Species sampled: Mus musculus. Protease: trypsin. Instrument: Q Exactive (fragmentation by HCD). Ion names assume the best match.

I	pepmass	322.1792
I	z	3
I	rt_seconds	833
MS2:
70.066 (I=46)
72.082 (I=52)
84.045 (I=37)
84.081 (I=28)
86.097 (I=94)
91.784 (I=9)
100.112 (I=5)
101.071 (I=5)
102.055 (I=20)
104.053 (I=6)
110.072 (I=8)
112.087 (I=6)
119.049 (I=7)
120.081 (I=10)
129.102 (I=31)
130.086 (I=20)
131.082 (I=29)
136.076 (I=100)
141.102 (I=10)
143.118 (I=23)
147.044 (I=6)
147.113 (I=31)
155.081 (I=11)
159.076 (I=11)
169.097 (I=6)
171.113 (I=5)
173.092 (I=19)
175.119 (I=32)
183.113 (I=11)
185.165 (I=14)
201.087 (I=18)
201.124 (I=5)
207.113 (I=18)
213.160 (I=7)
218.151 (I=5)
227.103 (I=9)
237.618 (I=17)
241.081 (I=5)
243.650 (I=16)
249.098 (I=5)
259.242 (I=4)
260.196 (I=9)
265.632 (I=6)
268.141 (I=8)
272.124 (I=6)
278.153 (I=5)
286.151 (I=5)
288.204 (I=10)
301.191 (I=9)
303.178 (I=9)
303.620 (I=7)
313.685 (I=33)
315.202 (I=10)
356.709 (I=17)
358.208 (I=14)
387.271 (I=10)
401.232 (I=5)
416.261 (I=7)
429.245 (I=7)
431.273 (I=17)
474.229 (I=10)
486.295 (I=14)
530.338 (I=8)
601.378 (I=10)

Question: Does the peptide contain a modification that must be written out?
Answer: Negative.

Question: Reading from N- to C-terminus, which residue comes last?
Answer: K, lysine.

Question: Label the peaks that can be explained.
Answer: 72.08 [immonium V] | 84.05 [immonium E-H2O] | 84.08 [immonium K-NH3] | 102.06 [immonium E] | 112.09 [immonium R-NH3] | 129.10 [y_1-H2O] | 130.09 [y_1-NH3] | 136.08 [immonium Y] | 147.11 [y_1] | 201.12 [y_2-NH3] | 207.11 [a_2] | 218.15 [y_2] | 272.12 [int. AEA] | 301.19 [y_6 2+] | 356.71 [y_7-H2O 2+] | 401.23 [y_8 2+] | 431.27 [y_4] | 530.34 [y_5] | 601.38 [y_6]

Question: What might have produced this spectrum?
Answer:
#1 YAEAVGRAK: 0.99

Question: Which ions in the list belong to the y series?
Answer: y1, y2, y4, y5, y6 and y8.

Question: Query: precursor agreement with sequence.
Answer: The calculated m/z comes out at 322.1785, for an error of +2.1 ppm.

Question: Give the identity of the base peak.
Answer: Peak at m/z 136.076, assigned immonium Y: the immonium ion of tyrosine.

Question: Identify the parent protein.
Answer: Phosphoglycerate kinase 1 (Pgk1, P09411), residues 324 to 332.